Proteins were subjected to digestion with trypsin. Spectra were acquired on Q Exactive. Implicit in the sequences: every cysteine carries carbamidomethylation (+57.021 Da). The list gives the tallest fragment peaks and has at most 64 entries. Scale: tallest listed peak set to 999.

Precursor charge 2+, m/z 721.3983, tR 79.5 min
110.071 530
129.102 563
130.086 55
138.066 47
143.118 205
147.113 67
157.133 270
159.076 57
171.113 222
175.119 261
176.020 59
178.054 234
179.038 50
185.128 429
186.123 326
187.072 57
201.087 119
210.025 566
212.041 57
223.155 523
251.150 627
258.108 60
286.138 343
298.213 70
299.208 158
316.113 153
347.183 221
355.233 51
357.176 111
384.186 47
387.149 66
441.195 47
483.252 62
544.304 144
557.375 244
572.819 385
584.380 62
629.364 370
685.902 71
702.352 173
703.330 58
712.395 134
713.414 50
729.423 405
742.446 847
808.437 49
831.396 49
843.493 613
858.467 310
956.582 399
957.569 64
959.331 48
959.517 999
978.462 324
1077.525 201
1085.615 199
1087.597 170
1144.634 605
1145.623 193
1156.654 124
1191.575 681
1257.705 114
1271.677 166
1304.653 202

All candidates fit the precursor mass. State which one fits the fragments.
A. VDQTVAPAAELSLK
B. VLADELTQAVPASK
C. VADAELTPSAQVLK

C - VADAELTPSAQVLK. Matched b and y ions by option: 1 for A, 1 for B and 10 for C.

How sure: 99%
Marked peaks: 147.113 (y1) | 742.446 (y7) | 843.493 (y8) | 956.582 (y9) | 1085.615 (y10) | 1156.654 (y11) | 1271.677 (y12) | 171.113 (b2) | 286.138 (b3) | 357.176 (b4) | 129.102 (y1-H2O) | 130.086 (y1-NH3) | 143.118 (a2) | 712.395 (p-H2O++) | 258.108 (ADA internal) | 316.113 (DAE internal) | 384.186 (PSAQ internal) | 387.149 (ADAE internal)
Probably mixed in: ALIGKTEGDAVLVR, 2+, precursor 721.42. Ions: 175.119 (y1) | 185.128 (b2) | 298.213 (b3) | 355.233 (b4) | 557.375 (y5) | 584.380 (b6) | 713.414 (b7) | 729.423 (y7) | 858.467 (y8) | 959.517 (y9) | 1144.634 (y11)